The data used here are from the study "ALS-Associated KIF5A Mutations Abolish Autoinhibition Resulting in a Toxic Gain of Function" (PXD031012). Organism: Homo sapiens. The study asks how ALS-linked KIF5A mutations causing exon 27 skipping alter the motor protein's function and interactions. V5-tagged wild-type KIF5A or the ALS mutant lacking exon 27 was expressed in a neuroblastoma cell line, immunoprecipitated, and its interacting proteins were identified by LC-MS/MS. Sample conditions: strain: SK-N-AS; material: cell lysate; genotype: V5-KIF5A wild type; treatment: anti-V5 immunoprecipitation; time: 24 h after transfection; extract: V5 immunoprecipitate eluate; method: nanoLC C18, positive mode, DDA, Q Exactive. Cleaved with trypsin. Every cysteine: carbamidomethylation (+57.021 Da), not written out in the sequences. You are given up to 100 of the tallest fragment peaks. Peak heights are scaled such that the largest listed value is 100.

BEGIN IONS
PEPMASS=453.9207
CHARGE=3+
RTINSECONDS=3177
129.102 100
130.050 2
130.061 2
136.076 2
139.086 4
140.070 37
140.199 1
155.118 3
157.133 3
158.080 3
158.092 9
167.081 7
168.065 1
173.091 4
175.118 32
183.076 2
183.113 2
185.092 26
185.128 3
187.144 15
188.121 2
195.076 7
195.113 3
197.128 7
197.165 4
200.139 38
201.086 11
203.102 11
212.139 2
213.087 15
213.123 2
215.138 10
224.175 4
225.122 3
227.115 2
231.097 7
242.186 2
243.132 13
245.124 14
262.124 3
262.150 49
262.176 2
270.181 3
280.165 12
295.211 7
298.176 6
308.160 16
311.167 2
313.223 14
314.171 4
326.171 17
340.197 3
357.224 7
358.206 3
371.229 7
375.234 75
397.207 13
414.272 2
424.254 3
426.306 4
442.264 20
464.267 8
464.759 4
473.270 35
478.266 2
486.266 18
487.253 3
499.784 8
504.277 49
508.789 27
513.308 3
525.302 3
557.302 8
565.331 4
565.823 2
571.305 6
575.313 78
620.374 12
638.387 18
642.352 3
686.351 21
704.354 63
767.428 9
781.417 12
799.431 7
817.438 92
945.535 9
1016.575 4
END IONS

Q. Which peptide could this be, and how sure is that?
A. ETIAKLEAELSR (0.99)

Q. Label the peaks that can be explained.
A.
157.13  int. IA-CO
158.09  y1-NH3
173.09  int. EA-CO
175.12  y1
183.08  int. EA-H2O
185.13  int. IA
187.14  int. TI-CO
188.12  y3++
197.13  int. TI-H2O
200.14  int. AK
201.09  int. EA
203.10  a2
213.09  b2-H2O
215.14  int. TI
225.12  int. LE-H2O
231.10  b2
242.19  int. KL
243.13  int. LE
245.12  y2-NH3
262.15  y2
313.22  int. IAK
314.17  int. LEA
326.17  b3-H2O
357.22  y3-H2O
358.21  y3-NH3
371.23  int. KLE
375.23  y3
397.21  b4-H2O
414.27  int. TIAK
426.31  int. IAKL
442.26  int. AKLE
464.27  y8-H2O++
464.76  y8-NH3++
473.27  y8++
486.27  y4-H2O
487.25  y4-NH3
499.78  y9-H2O++
504.28  y4
508.79  y9++
525.30  b5-H2O
557.30  y5-H2O
565.33  y10++
575.31  y5
638.39  b6-H2O
686.35  y6-H2O
704.35  y6
767.43  b7-H2O
799.43  y7-H2O
817.44  y7
945.54  y8
1016.58  y9

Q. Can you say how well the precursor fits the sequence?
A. The calculated m/z comes out at 453.9208, for an error of -0.2 ppm.